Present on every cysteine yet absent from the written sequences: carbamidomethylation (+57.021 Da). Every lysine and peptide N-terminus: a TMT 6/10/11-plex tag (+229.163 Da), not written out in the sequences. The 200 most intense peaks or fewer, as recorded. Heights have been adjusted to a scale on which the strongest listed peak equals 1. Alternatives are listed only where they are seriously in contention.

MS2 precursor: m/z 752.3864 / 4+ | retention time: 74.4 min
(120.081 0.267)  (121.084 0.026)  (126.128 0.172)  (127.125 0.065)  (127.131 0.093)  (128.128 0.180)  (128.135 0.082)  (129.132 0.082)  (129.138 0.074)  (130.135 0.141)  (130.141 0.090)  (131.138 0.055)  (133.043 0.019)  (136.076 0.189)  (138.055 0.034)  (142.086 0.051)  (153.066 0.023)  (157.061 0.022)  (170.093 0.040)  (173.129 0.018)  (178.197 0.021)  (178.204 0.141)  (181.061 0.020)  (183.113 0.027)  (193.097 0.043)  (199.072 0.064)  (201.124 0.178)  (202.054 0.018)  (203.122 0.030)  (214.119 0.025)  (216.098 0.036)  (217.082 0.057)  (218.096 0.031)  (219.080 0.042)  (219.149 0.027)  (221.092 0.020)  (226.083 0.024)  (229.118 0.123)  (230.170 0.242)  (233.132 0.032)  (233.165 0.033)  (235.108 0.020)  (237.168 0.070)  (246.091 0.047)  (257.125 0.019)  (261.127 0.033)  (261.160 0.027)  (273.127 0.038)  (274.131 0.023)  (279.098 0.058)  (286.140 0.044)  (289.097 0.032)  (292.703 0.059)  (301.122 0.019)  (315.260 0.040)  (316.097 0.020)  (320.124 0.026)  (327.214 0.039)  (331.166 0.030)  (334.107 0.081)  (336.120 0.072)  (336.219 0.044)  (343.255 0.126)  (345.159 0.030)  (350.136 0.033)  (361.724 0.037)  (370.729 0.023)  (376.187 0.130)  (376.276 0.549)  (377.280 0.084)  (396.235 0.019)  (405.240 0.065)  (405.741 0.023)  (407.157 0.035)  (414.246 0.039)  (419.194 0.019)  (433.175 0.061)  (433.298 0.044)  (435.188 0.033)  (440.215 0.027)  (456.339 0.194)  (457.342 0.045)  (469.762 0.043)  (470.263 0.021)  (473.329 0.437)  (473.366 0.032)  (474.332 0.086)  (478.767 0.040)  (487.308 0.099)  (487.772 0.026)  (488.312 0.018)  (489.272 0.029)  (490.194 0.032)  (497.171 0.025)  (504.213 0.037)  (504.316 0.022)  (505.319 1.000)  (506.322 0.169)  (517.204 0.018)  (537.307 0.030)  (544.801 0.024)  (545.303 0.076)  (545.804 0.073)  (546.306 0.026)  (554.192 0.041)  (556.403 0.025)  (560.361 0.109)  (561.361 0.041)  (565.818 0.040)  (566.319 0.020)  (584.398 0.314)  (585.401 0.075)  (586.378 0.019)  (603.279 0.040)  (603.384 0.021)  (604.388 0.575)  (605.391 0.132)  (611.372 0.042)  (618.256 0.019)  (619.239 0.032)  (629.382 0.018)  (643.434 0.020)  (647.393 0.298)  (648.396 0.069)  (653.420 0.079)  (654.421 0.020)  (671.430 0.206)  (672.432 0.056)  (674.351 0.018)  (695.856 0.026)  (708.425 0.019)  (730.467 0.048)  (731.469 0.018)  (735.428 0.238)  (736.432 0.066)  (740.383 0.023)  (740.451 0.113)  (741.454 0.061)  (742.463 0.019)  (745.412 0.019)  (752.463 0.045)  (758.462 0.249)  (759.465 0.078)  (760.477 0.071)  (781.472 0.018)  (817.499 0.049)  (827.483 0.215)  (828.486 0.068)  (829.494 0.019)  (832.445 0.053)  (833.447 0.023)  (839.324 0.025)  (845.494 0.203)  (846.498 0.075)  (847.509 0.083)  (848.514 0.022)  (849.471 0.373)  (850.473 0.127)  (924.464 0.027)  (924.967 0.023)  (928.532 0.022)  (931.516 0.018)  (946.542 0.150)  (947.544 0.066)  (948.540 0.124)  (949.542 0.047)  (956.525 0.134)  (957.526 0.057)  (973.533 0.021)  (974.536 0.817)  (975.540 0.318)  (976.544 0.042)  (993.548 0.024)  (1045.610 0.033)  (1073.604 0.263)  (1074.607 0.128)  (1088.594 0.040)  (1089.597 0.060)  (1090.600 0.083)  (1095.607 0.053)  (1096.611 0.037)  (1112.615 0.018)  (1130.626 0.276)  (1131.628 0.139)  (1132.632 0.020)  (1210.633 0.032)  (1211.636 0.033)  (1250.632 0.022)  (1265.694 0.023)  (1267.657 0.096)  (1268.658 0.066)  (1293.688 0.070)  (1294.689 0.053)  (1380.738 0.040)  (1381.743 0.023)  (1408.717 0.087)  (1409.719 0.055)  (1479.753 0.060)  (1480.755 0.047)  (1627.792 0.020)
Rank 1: ILQSSSEVGYDAM[Oxidation]LGDFVNMVEK 99%
Monoisotopic mass: 3005.5132 Da | Share of listed intensity explained: 76% | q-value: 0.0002 | Source protein: 60 kDa heat shock protein, mitochondrial (Hspd1, P63038) | Protein's organism: Mus musculus | Order taken from the database: none
Fragment assignments: 120.081 -> F immonium; 121.084 -> F immonium isotope; 126.128 -> reporter ion; 127.125 -> reporter ion; 127.131 -> reporter ion; 128.128 -> reporter ion; 128.135 -> reporter ion; 129.132 -> reporter ion; 129.138 -> reporter ion; 130.135 -> reporter ion; 130.141 -> reporter ion; 131.138 -> reporter ion; 136.076 -> Y immonium; 193.097 -> int(GY-CO); 199.072 -> int(SE-H2O); 201.124 -> int(EV-CO); 214.119 -> int(VN); 216.098 -> int(QS); 217.082 -> int(SE); 218.096 -> int(NM-CO); 219.080 -> int(AM[Oxidation]); 221.092 -> int(GY); 229.118 -> int(EV); 230.170 -> tag ion; 233.132 -> int(M[Oxidation]L-CO); 246.091 -> int(NM); 261.127 -> int(M[Oxidation]L); 279.098 -> int(YD); 286.140 -> int(EVG); 315.260 -> a1; 320.124 -> int(GDF); 334.107 -> int(DAM[Oxidation]); 336.120 -> int(GYD); 343.255 -> b1; 345.159 -> int(VNM); 350.136 -> int(YDA); 376.276 -> y1; 377.280 -> y1 isotope; 407.157 -> int(GYDA); 419.194 -> int(GDFV); 433.175 -> int(M[Oxidation]LGD); 435.188 -> int(VGYD); 456.339 -> b2; 457.342 -> b2 isotope; 487.308 -> y2-H2O; 488.312 -> y2-H2O isotope; 497.171 -> int(YDAM[Oxidation]); 505.319 -> y2; 506.322 -> y2 isotope; 556.403 -> a3; 584.398 -> b3; 585.401 -> b3 isotope; 586.378 -> y3-H2O; 604.388 -> y3; 605.391 -> y3 isotope; 643.434 -> a4; 653.420 -> b4-H2O; 654.421 -> b4-H2O isotope; 671.430 -> b4; 672.432 -> b4 isotope; 730.467 -> a5; 731.469 -> a5 isotope; 735.428 -> y4; 736.432 -> y4 isotope; 740.451 -> b5-H2O; 741.454 -> b5-H2O isotope; 742.463 -> b5-H2O 2nd isotope; 758.462 -> b5; 759.465 -> b5 isotope; 817.499 -> a6; 827.483 -> b6-H2O; 828.486 -> b6-H2O isotope; 829.494 -> b6-H2O 2nd isotope; 832.445 -> y5-NH3; 833.447 -> y5-NH3 isotope; 845.494 -> b6; 846.498 -> b6 isotope; 849.471 -> y5; 850.473 -> y5 isotope; 931.516 -> y6-NH3; 946.542 -> a7; 947.544 -> a7 isotope; 948.540 -> y6; 949.542 -> y6 isotope; 956.525 -> b7-H2O; 957.526 -> b7-H2O isotope; 974.536 -> b7; 975.540 -> b7 isotope; 976.544 -> b7 2nd isotope; 1045.610 -> a8; 1073.604 -> b8; 1074.607 -> b8 isotope; 1095.607 -> y7; 1096.611 -> y7 isotope; 1112.615 -> b9-H2O; 1130.626 -> b9; 1131.628 -> b9 isotope; 1132.632 -> b9 2nd isotope; 1210.633 -> y8; 1211.636 -> y8 isotope; 1250.632 -> y9-NH3; 1265.694 -> a10; 1267.657 -> y9; 1268.658 -> y9 isotope; 1293.688 -> b10; 1294.689 -> b10 isotope; 1380.738 -> y10; 1381.743 -> y10 isotope; 1408.717 -> b11; 1409.719 -> b11 isotope; 1479.753 -> b12; 1480.755 -> b12 isotope

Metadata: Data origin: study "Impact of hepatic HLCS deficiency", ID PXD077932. Organism(s): Mus musculus. Proteolytic enzyme: trypsin. Data were collected with HCD fragmentation on Orbitrap Fusion Lumos.